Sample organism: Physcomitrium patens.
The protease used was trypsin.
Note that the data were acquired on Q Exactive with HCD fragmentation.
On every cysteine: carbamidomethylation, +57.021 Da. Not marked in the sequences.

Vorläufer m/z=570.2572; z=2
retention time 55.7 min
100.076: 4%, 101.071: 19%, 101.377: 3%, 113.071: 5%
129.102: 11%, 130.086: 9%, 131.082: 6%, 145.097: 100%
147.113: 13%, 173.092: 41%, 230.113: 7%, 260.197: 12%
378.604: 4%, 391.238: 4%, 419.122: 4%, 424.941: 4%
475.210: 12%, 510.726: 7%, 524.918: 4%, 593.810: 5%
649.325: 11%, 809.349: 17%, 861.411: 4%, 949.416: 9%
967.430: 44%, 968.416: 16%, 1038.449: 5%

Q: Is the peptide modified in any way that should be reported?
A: No, none to report.

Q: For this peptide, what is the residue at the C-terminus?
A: K = lysine.

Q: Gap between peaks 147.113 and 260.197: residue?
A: Gap: 113.084 | Match: leucine or isoleucine (L/I) | Residue mass: 113.084

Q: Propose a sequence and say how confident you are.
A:
1. TAGTCEEMIK (99%)

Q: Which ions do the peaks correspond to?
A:
y1-H2O 129.10
y1-NH3 130.09
a2 145.10
y1 147.11
b2 173.09
b3 230.11
y2 260.20
y3 391.24
internal-CEE 419.12
y8-H2O^2 475.21
y9-H2O^2 510.73
y5 649.33
y6 809.35
y8-H2O 949.42
y8 967.43
y9 1038.45

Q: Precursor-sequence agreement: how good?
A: Referenced to the computed m/z of 570.2572, the error is 0.0 ppm.

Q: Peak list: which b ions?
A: b2 and b3.